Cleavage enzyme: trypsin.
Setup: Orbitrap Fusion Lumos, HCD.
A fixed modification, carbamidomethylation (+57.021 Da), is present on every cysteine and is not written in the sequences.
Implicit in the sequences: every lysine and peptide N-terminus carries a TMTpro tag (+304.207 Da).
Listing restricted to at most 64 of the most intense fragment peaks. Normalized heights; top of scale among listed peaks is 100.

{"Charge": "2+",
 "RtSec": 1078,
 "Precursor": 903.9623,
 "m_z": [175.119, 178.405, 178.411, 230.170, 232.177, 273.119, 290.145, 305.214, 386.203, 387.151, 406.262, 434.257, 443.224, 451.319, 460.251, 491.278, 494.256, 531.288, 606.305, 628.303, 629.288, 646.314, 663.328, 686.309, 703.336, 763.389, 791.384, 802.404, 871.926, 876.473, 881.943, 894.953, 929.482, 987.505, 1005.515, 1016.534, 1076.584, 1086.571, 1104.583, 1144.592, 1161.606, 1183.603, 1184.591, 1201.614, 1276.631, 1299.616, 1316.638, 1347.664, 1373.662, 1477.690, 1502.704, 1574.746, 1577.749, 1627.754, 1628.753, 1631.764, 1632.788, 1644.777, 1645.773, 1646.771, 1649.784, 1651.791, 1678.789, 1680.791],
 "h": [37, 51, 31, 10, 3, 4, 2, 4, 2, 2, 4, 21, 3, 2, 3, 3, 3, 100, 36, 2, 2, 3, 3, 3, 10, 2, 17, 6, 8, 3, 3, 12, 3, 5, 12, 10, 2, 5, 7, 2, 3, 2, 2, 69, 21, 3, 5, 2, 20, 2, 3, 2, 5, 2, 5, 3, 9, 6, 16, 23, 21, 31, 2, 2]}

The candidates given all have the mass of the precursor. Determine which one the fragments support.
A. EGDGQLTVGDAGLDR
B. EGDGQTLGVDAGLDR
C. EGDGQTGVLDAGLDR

Choice A (EGDGQLTVGDAGLDR). Counting the matched b and y ions gives 23 for A, 21 for B and 19 for C.

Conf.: 0.99
Labelled peaks: 531.288 (y5); 1201.614 (y12); 175.119 (y1); 606.305 (b3); 1276.631 (b10); 434.257 (b1); 1373.662 (y14); 791.384 (b5); 894.953 (p-H2O^2+); 1005.515 (b7); 1016.534 (y10); 703.336 (y7); 1632.788 (b14); 1104.583 (b8); 802.404 (y8); 987.505 (b7-H2O); 1316.638 (y13); 1086.571 (b8-H2O); 406.262 (a1); 273.119 (y2-NH3); 305.214 (whole tag); 460.251 (y4); 686.309 (y7-NH3); 1299.616 (y13-NH3); 1161.606 (b9); 443.224 (y4-NH3); 491.278 (b2); 663.328 (b4); 646.314 (y6); 629.288 (y6-NH3); 386.203 (y3-NH3); 1184.591 (y12-NH3); 1183.603 (y12-H2O); 763.389 (a5); 1076.584 (a8); 1144.592 (y11); 628.303 (y6-H2O); 290.145 (y2); 1347.664 (b11)